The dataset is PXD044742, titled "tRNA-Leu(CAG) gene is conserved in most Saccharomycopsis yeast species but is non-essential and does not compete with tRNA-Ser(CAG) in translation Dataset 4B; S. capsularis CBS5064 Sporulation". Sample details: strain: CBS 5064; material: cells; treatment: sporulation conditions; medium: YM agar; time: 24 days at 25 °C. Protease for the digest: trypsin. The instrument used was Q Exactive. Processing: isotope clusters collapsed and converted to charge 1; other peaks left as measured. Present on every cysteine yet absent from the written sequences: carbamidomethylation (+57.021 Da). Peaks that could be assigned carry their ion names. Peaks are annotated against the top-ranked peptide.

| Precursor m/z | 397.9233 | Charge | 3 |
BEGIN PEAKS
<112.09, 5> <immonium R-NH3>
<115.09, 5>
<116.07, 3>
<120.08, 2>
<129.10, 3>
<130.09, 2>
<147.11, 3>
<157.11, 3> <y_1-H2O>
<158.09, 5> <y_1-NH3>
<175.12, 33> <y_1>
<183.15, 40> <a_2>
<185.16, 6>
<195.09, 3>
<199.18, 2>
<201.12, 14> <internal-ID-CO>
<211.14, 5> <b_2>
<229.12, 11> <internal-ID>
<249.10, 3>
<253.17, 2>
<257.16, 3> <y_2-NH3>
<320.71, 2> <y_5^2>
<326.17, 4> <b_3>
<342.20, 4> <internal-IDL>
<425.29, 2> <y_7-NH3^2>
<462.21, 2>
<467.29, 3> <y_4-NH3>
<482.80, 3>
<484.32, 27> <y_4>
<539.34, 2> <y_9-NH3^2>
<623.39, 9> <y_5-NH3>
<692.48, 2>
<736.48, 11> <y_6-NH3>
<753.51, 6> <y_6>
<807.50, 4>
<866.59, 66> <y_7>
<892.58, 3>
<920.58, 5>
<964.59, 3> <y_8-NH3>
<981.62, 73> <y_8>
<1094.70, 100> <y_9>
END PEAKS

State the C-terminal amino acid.
Arginine [R].

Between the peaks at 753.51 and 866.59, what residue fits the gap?
Observed 113.08, residue mass 113.08, matched to leucine or isoleucine (L/I).

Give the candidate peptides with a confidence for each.
PIDLLRPIVR [99%]

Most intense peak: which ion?
m/z 1094.70 is due to y_9, that is, the last 9 residues (IDLLRPIVR), charge 1+.

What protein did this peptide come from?
60S ribosomal protein L13 (DASC09_007020, A0AAV5QFH7, Saccharomycopsis crataegensis), residues 50 to 59.